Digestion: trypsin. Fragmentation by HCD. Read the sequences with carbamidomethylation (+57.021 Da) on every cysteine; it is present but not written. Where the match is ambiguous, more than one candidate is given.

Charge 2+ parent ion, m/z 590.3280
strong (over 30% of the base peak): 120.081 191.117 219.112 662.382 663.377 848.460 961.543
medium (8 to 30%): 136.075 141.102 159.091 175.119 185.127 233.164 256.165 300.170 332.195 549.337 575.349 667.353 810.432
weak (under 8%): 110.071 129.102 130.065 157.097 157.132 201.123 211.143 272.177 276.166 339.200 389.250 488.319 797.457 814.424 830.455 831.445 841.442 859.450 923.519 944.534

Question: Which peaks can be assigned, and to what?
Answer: y1 +R 175.119; y2 +T 276.166; y3 +L 389.250; y4 +V 488.319; y5 +S 575.349; y6 +S 662.382; y7 +W 848.460; y8 +I 961.543; b2 +AF 219.112; b3 +I 332.195; y7-H2O 830.455; a2 191.117; IW-CO internal 272.177; IW internal 300.170; imm F 120.081; imm W 159.091

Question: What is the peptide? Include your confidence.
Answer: AFIWSSVLTR, high, 99%

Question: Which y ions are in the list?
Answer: y1, y2, y3, y4, y5, y6, y7 and y8.

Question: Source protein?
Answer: Zinc finger protein 93 (ZNF93, P35789), residues 377 to 386.

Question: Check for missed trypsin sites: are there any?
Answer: Zero missed sites.